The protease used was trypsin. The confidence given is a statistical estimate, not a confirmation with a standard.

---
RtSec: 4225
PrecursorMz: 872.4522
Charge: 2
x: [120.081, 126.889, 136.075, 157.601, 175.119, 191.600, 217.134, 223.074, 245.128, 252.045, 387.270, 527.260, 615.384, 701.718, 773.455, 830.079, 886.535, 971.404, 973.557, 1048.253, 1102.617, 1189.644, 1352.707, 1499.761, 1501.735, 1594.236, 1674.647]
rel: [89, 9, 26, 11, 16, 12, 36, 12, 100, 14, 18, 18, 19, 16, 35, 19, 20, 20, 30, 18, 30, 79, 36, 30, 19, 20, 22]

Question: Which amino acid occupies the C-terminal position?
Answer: R (arginine).

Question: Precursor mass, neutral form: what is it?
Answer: First m/z − 1.00728, then × 2: 1742.890 Da.

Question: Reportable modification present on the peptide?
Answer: No modification to report.

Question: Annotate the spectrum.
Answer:
- y1 +R, 175.12
- y3 +VL, 387.27
- y5 +VE, 615.38
- y7 +AS, 773.46
- y8 +L, 886.54
- y9 +S, 973.56
- y10 +E, 1102.62
- y11 +S, 1189.64
- y12 +Y, 1352.71
- y13 +F, 1499.76
- b2 +FP, 245.13
- a2, 217.13
- Imm-F, 120.08
- Imm-Y, 136.08

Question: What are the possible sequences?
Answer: FPFYSESLASVEVLR (99%)

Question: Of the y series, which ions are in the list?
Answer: y1, y3, y5, y7, y8, y9, y10, y11, y12 and y13.

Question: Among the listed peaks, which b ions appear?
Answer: b2.

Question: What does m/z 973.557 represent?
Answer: The ion at m/z 973.557 is y9, corresponding to the last 9 residues (SLASVEVLR), charge 1+.

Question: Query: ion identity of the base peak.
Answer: That's b2 at m/z 245.128, in other words the first 2 residues (FP), charge 1+.